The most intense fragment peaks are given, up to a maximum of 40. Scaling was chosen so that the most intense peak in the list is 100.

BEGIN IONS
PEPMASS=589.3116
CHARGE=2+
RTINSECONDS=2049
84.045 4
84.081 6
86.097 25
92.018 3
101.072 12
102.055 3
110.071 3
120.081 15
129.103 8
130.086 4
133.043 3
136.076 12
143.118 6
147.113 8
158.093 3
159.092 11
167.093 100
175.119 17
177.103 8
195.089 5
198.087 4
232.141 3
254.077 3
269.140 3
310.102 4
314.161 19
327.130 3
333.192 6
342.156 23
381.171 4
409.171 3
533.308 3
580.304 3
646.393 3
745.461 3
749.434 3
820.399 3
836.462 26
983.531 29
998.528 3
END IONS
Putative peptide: H(+57.02)FSGLQYLR, 50%; (+57.02)-HFSGLQYLR, 40%
Positional isomers that this scan does not fully resolve.
Measured neutral mass: 1176.609 Da
Ion assignments (best match): 167.093 is a(1)+ | 983.531 is y(8)+ | 836.462 is y(7)+ | 86.097 is immonium L/I | 342.156 is b(2)+ | 314.161 is a(2)+ | 175.119 is y(1)+ | 120.081 is immonium F | 101.072 is immonium Q | 136.076 is immonium Y | 84.045 is immonium Q-NH3 | 580.304 is p-H2O++ | 158.093 is y(1)-NH3+ | 110.071 is immonium H | 749.434 is y(6)+

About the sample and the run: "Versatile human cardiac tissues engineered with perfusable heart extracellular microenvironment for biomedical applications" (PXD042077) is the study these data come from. Sample species: Sus scrofa domesticus. Sample details: material: decellularized heart extracellular matrix hydrogel. Enzyme: trypsin. Instrument: Q Exactive HF; fragmentation: HCD.